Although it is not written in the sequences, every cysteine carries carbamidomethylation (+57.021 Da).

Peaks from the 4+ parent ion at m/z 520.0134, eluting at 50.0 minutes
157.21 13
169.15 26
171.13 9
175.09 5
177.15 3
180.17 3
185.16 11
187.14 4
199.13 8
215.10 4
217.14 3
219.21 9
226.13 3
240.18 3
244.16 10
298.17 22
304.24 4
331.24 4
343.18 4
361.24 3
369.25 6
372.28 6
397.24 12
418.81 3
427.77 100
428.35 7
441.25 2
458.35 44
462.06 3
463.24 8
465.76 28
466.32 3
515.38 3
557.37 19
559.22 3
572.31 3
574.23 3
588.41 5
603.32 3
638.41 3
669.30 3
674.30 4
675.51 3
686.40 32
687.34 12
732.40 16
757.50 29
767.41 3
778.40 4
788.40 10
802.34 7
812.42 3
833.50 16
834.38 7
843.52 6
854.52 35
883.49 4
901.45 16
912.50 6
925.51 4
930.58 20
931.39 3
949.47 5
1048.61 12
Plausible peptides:
1. VDDKTDGGLFVPTGSSEKPK, probability 0.99
Modifications: none | Chemical formula: C90H145N23O33 | Matched intensity: 33% | Backbone bonds with an ion: 13 of 19 | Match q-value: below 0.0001 | From protein: 20 kDa chaperonin, chloroplastic (AB1Y20_011501, A0AB34IG45) | Residues: 76-95 | Species: Prymnesium parvum | Neutral mass: 2076.024 Da | Order not shown by the fragments: V1-D2, D3-K4, G14-S15, S16-E17, P19-K20
Peak identities:
a2 187.14
b2 215.10
y2 244.16
y3 372.28
b4-NH3 441.25
b4 458.35
y9²⁺ 465.76
y10²⁺ 515.38
b5 559.22
y5 588.41
b6 674.30
y7 732.40
b8 788.40
y8 833.50
y8 M+1 834.38
b9-H2O 883.49
b9 901.45
y9-H2O 912.50
y9 930.58
y9 M+1 931.39
b10 1048.61

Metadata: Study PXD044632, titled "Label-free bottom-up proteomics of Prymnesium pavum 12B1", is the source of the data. The sample analysed here came from Prymnesium parvum. Experimental condition: strain: 12B1; material: lyophilized cell pellet; extract: tryptic peptides (urea/SDS lysate). Enzymatic digestion was performed using trypsin. Fragment spectra were generated by HCD and measured on Orbitrap Fusion. Expect fragment mass errors of up to 0.5 m/z.